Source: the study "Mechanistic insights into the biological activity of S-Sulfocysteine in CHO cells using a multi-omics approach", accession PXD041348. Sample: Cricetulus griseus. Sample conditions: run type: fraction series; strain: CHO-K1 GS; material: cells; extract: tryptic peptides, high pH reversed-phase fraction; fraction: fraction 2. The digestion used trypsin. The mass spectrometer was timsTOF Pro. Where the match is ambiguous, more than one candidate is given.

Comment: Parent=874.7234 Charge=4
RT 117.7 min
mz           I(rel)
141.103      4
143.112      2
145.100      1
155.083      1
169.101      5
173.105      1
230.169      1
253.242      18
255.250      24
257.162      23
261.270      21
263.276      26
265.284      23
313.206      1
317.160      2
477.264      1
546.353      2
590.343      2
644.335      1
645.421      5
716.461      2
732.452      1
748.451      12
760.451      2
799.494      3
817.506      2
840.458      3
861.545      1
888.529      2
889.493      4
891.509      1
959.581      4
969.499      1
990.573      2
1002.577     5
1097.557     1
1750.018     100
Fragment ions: 546.353 (b3), 644.335 (y6), 645.421 (b4), 716.461 (b5), 799.494 (b6-H2O), 817.506 (b6), 840.458 (y8), 959.581 (b8), 969.499 (y9), 1097.557 (y10)
Peptide: (tmtpro)-AVAVATAAPATPAAISAATTTSAQQEPVAATEPR (highly likely)
PTMs: a TMTpro tag on the N-terminus
Elemental formula: C144[13C]7H252N40[15N]2O52
Theoretical neutral mass: 3494.8541 Da
Error: +3.0 ppm
Order not shown by the fragments: A1-A3, P9-Q24, P27-V28, A29-R34